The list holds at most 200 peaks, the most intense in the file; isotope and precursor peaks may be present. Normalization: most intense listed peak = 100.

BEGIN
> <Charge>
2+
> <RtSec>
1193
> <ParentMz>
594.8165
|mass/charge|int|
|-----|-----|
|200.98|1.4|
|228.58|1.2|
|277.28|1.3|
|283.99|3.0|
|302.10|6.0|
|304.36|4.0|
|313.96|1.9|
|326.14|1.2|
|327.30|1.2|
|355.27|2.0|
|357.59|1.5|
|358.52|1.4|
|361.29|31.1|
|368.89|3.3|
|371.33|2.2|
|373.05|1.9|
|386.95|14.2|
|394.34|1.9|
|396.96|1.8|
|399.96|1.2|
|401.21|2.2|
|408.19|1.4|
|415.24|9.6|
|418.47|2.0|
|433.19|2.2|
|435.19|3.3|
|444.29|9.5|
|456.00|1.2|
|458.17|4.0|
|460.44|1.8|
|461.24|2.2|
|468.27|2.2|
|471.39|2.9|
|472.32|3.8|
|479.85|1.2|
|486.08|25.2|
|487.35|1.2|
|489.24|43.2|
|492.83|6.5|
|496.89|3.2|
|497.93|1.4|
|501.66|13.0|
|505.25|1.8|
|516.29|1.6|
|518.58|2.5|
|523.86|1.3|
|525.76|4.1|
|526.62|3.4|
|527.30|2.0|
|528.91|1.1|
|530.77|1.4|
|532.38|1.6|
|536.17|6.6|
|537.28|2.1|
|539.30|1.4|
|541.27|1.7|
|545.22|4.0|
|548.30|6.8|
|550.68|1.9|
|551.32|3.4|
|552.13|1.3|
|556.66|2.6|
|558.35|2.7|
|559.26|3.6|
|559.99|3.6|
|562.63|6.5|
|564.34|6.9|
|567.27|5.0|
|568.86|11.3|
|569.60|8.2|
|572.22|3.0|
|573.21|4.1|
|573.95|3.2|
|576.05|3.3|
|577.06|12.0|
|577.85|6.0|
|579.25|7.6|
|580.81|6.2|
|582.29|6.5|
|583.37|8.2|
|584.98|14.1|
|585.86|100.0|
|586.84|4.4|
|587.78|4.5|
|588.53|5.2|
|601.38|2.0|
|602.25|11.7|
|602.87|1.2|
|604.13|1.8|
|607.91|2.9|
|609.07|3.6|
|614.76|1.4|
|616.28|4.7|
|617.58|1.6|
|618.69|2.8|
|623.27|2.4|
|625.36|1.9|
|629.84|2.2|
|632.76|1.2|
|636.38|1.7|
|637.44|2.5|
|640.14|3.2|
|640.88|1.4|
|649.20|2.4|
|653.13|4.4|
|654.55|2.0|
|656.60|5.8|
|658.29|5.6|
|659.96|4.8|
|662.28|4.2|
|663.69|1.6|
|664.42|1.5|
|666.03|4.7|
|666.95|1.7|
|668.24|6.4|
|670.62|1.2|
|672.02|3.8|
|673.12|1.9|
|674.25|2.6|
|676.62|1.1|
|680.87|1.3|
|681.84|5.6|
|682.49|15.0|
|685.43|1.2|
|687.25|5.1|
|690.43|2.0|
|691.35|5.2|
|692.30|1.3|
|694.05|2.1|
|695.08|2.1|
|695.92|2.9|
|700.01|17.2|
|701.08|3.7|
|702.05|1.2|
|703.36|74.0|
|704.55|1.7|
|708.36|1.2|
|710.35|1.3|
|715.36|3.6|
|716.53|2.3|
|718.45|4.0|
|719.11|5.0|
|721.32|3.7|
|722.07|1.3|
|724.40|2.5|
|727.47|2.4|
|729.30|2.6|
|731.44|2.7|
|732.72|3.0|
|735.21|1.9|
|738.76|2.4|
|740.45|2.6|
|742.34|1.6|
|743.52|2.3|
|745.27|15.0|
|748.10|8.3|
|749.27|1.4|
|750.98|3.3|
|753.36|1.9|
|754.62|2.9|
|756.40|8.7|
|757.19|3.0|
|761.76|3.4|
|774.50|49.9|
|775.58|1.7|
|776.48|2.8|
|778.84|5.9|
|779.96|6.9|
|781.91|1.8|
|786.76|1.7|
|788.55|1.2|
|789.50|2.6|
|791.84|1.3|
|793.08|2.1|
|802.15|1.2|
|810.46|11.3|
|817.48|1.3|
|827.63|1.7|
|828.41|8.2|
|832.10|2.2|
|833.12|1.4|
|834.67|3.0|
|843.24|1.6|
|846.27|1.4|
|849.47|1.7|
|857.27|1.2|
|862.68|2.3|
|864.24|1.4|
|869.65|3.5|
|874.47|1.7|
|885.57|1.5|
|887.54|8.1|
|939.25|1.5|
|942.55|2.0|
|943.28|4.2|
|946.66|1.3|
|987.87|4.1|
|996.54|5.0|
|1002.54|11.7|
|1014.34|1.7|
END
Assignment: VSDLATIQGER [confident, 99%]
Modifications: none
Molecular formula: C49H85N15O19
Theoretical neutral mass: 1187.6146 Da
Matched intensity: 40%
Bonds covered: 7 of 10
Protein: Cell surface protein, CscA/DUF916 family (lp_3678, F9ULM1)
Position in protein: 119-129
Neutral mass: 1187.618 Da
Peaks accounted for:
302.10 b3
361.29 y3
415.24 b4
444.29 y8++
468.27 b5-H2O
489.24 y4
501.66 y9++
585.86 prec-H2O++
602.25 y5
703.36 y6
704.55 y6 isotope
756.40 y7-H2O
774.50 y7
775.58 y7 isotope
810.46 b8-H2O
828.41 b8
887.54 y8
996.54 b10-H2O
1002.54 y9

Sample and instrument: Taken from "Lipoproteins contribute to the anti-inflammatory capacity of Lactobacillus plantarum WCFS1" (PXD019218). The biological source of the sample is Lactiplantibacillus plantarum WCFS1. Digest: trypsin. The instrument in this experiment was LTQ Orbitrap; ions were fragmented by CID. The fragment scans are low resolution (about ±0.5 m/z).